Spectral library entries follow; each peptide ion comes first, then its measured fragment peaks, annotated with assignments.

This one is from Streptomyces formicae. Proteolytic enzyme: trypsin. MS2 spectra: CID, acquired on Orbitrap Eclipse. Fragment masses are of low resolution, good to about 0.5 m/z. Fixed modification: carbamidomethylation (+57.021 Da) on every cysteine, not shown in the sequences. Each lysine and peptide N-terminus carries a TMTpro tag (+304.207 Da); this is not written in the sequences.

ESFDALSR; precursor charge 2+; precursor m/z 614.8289
230.22  0.03; 359.34  0.03; 427.85  0.02;
429.24  0.03 y4-NH3; 434.27  0.13 b1; 446.28  1.00 y4;
447.18  0.07 y4+i; 451.28  0.12; 480.68  0.03;
488.66  0.03; 492.21  0.02; 493.24  0.03 a2;
498.52  0.03; 508.34  0.16; 509.27  0.06;
551.97  0.16; 557.22  0.06; 557.91  0.11;
562.25  0.10; 566.24  0.06; 577.78  0.06;
579.64  0.61; 580.33  0.11; 584.47  0.09;
585.41  0.09; 586.40  0.09; 588.54  0.22;
590.56  0.08; 591.83  0.09; 593.70  0.14;
594.20  0.07; 596.96  0.25; 599.79  0.11;
600.32  0.04; 600.85  0.09; 602.17  0.05;
602.68  0.06; 603.42  0.07; 605.34  0.03;
605.80  0.38 prec-H2O(2+); 606.25  0.13; 607.92  0.04;
608.75  0.07; 621.87  0.03; 645.36  0.03;
651.76  0.03; 654.01  0.03; 663.43  0.03;
667.84  0.07; 668.38  0.06 b3; 672.35  0.03;
677.95  0.03; 696.70  0.05; 712.45  0.09;
713.05  0.02; 724.86  0.03; 728.18  0.03;
728.54  0.03; 729.38  0.06; 730.36  0.03;
746.50  0.03; 750.43  0.06; 755.55  0.03;
760.41  0.03; 765.50  0.02; 766.64  0.02;
767.61  0.03; 783.41  0.99 b4; 783.93  0.03;
784.32  0.06; 784.89  0.02; 795.43  0.18 y7;
796.31  0.02 y7+i; 827.41  0.03; 841.45  0.04;
841.90  0.03; 842.29  0.02; 842.78  0.03;
843.44  0.06; 843.97  0.07; 844.45  0.04;
854.38  0.15 b5; 967.47  0.14 b6; 987.53  0.04;
999.42  0.06; 999.76  0.03; 1054.49  0.15 b7;
1055.53  0.04 b7+i; 1067.55  0.10; 1068.48  0.28;
1069.50  0.21; 1070.34  0.13; 1070.67  0.06;
1071.58  0.16; 1072.53  0.42; 1073.52  0.70;
1073.99  0.03; 1074.42  0.11; 1100.44  0.04;
1101.53  0.03
Certainty: almost certain, 98%

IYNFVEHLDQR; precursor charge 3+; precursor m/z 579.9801
267.11  0.02; 268.11  0.02; 285.12  0.03 y2-H2O;
286.09  0.05; 303.20  0.51 y2; 304.13  0.05;
305.18  0.02; 334.74  0.05 y5(2+); 357.18  0.02;
366.17  0.02; 388.22  0.03; 390.32  0.03;
399.20  0.02 y6(2+); 415.24  0.07; 417.43  0.02;
418.29  0.09 b1 or y3; 421.75  0.03; 433.29  0.04;
447.69  0.03; 448.74  0.04 y7(2+); 451.34  0.11;
452.28  0.07; 465.23  0.02; 471.21  0.02;
471.71  0.04; 472.21  0.03; 473.20  0.02;
474.26  0.06; 487.75  0.12; 488.29  0.06;
489.23  0.02; 497.29  0.07; 497.71  0.03;
506.72  0.08; 509.22  0.05; 515.72  0.05;
523.28  0.07; 523.82  0.13; 529.87  0.06;
531.36  0.11 y4; 536.26  0.04; 544.35  0.25;
544.83  0.16; 547.31  0.04; 552.32  0.17;
557.71  0.04; 562.34  0.32; 563.28  0.05;
564.29  0.04; 565.31  0.04; 566.31  0.11;
570.79  0.15; 571.36  0.32; 604.32  0.08 b7(2+);
604.81  0.04; 613.36  0.02; 618.40  0.02;
652.29  0.02; 652.85  0.02; 660.23  0.01;
660.88  0.08; 661.43  0.02; 668.34  0.10 y5;
669.48  0.02 y5+i; 694.48  0.02; 695.37  0.14 b3;
696.30  0.03 b3+i; 701.35  0.02; 709.77  0.03;
710.24  0.02; 717.76  0.02; 718.09  0.06;
718.41  1.00 b9(2+); 718.93  0.55; 721.80  0.02;
777.57  0.01; 779.35  0.01; 789.34  0.02;
790.91  0.01; 791.31  0.02; 791.84  0.03;
792.38  0.02; 796.36  0.03; 797.37  0.17 y6;
798.35  0.05 y6+i; 834.46  0.03; 842.45  0.12 b4;
843.48  0.04 b4+i; 859.50  0.02; 896.40  0.03 y7;
897.42  0.02 y7+i; 899.51  0.02; 909.45  0.03;
941.57  0.05 b5; 942.57  0.01 b5+i; 974.57  0.04;
975.45  0.02; 1001.56  0.01; 1070.58  0.07 b6;
1071.53  0.02 b6+i
Certainty: almost certain, 99%

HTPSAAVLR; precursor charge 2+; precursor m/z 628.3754
230.12  0.03; 304.13  0.06; 305.17  0.04;
323.17  0.05; 333.32  0.02; 370.91  0.02;
387.22  0.02 y3; 414.18  0.06; 419.26  0.04;
435.24  0.11 b6(2+); 442.28  0.19 b1; 451.34  0.04;
452.15  0.02; 454.38  0.03; 467.67  0.03;
470.80  0.04; 475.68  0.03; 484.68  0.10;
494.29  0.05; 499.28  0.05; 541.34  0.07;
543.37  0.17 b2; 566.49  0.07; 575.60  0.15;
580.84  0.07; 583.22  0.06; 584.31  0.04;
586.18  0.05; 586.73  0.05; 588.26  0.05;
590.40  0.04; 593.23  0.15; 593.81  0.15;
596.00  0.05; 596.49  0.16; 597.25  0.05;
597.78  0.06; 598.31  0.05; 598.80  0.04;
599.29  0.06; 601.54  0.08; 602.12  0.30;
606.30  0.31; 606.92  0.06; 607.42  0.11;
608.79  0.05; 610.31  0.42; 610.75  0.13;
611.25  0.09; 612.19  0.05; 613.01  0.05;
613.62  0.13; 614.05  0.08; 616.40  0.27 y6;
616.83  0.20; 617.30  0.08; 619.36  1.00 prec-H2O(2+);
619.88  0.17; 622.44  0.06 b3-H2O; 646.57  0.09;
713.45  0.20 y7; 714.30  0.02 y7+i; 718.38  0.03;
724.09  0.02; 770.41  0.03; 771.80  0.04;
772.28  0.03; 781.28  0.04; 790.31  0.04;
790.83  0.10; 791.14  0.05; 814.45  0.28 y8;
854.28  0.03; 855.39  0.04; 861.42  0.02;
861.94  0.04; 862.48  0.06; 863.46  0.06;
864.03  0.03; 864.36  0.06; 864.92  0.06;
865.33  0.04; 869.42  0.04 b6; 918.25  0.02;
951.54  0.07; 968.43  0.10 b7; 1026.60  0.10;
1080.57  0.03; 1081.55  0.13 b8; 1082.55  0.05 b8+i;
1083.48  0.02; 1094.57  0.10; 1095.56  0.34;
1096.57  0.15; 1097.61  0.19; 1098.59  0.34;
1099.54  0.23; 1100.54  0.36; 1101.57  0.19;
1102.57  0.02
Certainty: almost certain, 99%

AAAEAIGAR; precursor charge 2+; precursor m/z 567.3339
175.05  0.07 y1; 229.16  0.03 y2-NH3; 230.14  0.06;
233.16  0.02; 286.11  0.07 y3-NH3; 295.16  0.02;
303.12  0.02 y3; 305.23  0.07; 310.09  0.04;
324.23  0.02; 348.22  0.05 a1; 359.60  0.04;
376.24  0.22 b1; 399.18  0.04 y4-NH3; 416.27  0.08 y4;
442.20  0.02; 444.75  0.08; 447.15  0.08 b2;
447.55  0.02; 451.28  0.05; 462.15  0.02;
464.50  0.02; 468.05  0.02; 470.18  0.03;
480.20  0.02; 480.81  0.02; 483.53  0.02;
486.97  0.03; 487.37  0.59 y5; 490.33  0.02 a3;
494.79  0.02; 507.24  0.03; 510.05  0.04;
518.32  0.11 b3; 526.60  0.09; 532.46  0.52;
534.36  0.04; 539.30  0.03; 540.33  0.05;
541.10  0.11; 545.24  0.04; 546.22  0.17;
547.92  0.05; 548.47  0.03; 549.26  0.11;
549.84  0.06; 550.31  0.04; 552.76  0.03;
555.30  0.06; 558.35  0.43 prec-H2O(2+); 561.18  0.03;
602.67  0.02; 603.34  0.02; 605.28  0.02;
616.31  0.05 y6; 619.38  0.02; 625.22  0.02;
647.35  0.50 b4; 647.95  0.02; 648.40  0.02;
660.30  0.02; 668.68  0.02; 687.37  0.11 y7;
695.86  0.13; 696.41  0.09; 700.30  0.02;
718.40  0.25 b5; 724.87  0.12; 758.38  0.35 y8;
759.35  0.02 y8+i; 772.79  0.03; 777.33  0.02;
829.45  0.07; 831.51  0.35 b6; 888.47  0.11 b7;
901.55  0.04; 902.53  0.03; 904.47  0.22;
905.40  0.02; 956.48  0.02; 958.48  0.02;
959.56  0.32 b8; 960.48  0.04 b8+i; 961.45  0.03;
972.54  0.21; 973.54  0.58; 974.50  0.19;
975.52  0.32; 976.55  0.80; 977.54  0.77;
978.56  1.00; 979.53  0.51; 980.33  0.04;
1002.48  0.03; 1003.43  0.03; 1004.49  0.03;
1005.44  0.06; 1006.36  0.02; 1006.66  0.02;
1007.55  0.04
Certainty: almost certain, 99%

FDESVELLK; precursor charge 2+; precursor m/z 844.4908
338.15  0.05; 343.33  0.05; 424.40  0.06 a1;
451.32  0.85 y1; 452.20  0.27; 499.59  0.05;
556.39  0.05; 564.42  0.40 y2; 566.41  0.06;
567.33  0.95 b2; 605.29  0.07; 632.17  0.06;
654.32  0.05; 654.87  0.12; 673.54  0.06;
676.95  0.06; 677.53  0.48 y3; 696.39  0.37 b3;
708.27  0.07; 713.38  0.05; 733.43  0.08;
757.19  0.05; 770.48  0.04; 770.94  0.30;
783.29  0.24 b4; 783.88  0.37; 784.36  0.19;
788.45  0.07 y4-H2O; 791.88  0.10; 806.60  0.37 y4;
807.30  0.08; 809.43  0.06; 813.93  0.07;
814.58  0.11; 817.76  0.10; 818.27  0.40;
819.56  0.10; 821.46  0.07; 824.46  0.12;
826.43  0.14; 829.27  0.07; 832.30  0.07;
835.40  0.45 prec-H2O(2+); 835.89  0.14; 864.49  0.08 b5-H2O;
882.13  0.07; 882.50  0.35 b5; 892.25  0.07;
897.57  0.13; 905.63  0.12 y5; 917.37  0.07;
950.43  0.05; 964.30  0.07; 964.63  0.12;
965.46  0.08; 992.60  0.32 y6; 993.04  0.07;
993.46  0.05; 1011.49  0.82 b6; 1012.39  0.14 b6+i;
1013.28  0.06; 1032.44  0.05; 1035.21  0.10;
1056.02  0.04; 1067.45  0.07; 1076.17  0.05;
1108.16  0.05; 1121.66  0.69 y7; 1122.16  0.07;
1122.63  0.08; 1123.02  0.06; 1124.55  0.86 b7;
1124.91  0.07; 1125.44  0.06; 1167.65  0.05;
1192.89  0.05; 1200.49  0.05; 1209.79  0.06;
1222.63  0.08; 1223.76  0.05; 1236.68  0.49 y8;
1237.66  1.00 b8; 1238.34  0.05; 1238.79  0.06;
1350.68  0.06; 1383.76  0.11; 1456.90  0.10;
1458.83  0.43; 1509.73  0.08; 1512.79  0.05;
1526.82  0.17; 1527.82  0.87; 1528.80  0.34;
1529.87  0.35; 1530.91  0.78; 1531.84  0.75;
1532.83  0.66; 1533.84  0.57; 1534.42  0.08;
1534.82  0.06
Certainty: almost certain, 99%